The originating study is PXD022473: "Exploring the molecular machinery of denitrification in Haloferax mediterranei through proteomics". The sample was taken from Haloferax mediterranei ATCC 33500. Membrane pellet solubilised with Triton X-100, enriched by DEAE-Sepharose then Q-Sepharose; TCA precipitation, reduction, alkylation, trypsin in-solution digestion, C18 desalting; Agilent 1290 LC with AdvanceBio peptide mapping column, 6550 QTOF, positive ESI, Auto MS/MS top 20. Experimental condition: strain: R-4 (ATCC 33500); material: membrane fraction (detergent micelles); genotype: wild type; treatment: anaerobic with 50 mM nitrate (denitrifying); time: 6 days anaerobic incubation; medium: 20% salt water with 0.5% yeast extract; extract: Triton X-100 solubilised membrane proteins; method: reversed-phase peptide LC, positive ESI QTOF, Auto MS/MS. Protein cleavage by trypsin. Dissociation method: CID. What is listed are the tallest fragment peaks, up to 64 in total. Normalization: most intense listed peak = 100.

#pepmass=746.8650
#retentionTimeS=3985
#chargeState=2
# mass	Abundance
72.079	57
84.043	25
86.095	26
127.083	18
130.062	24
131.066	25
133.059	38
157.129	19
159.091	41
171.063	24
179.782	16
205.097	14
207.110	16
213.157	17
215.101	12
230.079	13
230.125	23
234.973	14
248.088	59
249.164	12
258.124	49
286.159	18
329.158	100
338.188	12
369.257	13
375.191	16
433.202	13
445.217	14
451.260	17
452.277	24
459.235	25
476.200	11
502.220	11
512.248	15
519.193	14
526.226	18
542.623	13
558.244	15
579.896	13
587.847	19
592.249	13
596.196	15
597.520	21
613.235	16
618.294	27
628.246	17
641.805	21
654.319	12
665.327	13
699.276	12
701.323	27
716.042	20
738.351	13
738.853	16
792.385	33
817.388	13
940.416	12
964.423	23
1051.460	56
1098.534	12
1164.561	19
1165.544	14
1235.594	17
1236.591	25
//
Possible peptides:
* WAALSGDPEDIYR (confident, 99%)
Formula: C67H97N17O22
Calculated mass: 1491.6994 Da
Intensity explained: 40%
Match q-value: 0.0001
From protein: Probable urocanate hydratase (hutU, I3RB40)
Residues: 377-389
Organism: Haloferax mediterranei
Measured neutral mass: 1491.715 Da
Stretches of unproven order: W1-A2, G6-D7, P8-D10, Y12-R13
What each peak is: 84.04 imm(E-H2O), 86.10 imm(L/I), 159.09 imm(W), 230.13 a2, 258.12 b2, 329.16 b3, 338.19 y2, 451.26 y3, 618.29 y11++, 701.32 b7, 738.35 parent-NH3++, 738.85 parent-NH3++ isotope, 792.39 y6, 964.42 y8, 1051.46 y9, 1164.56 y10, 1235.59 y11, 1236.59 y11 isotope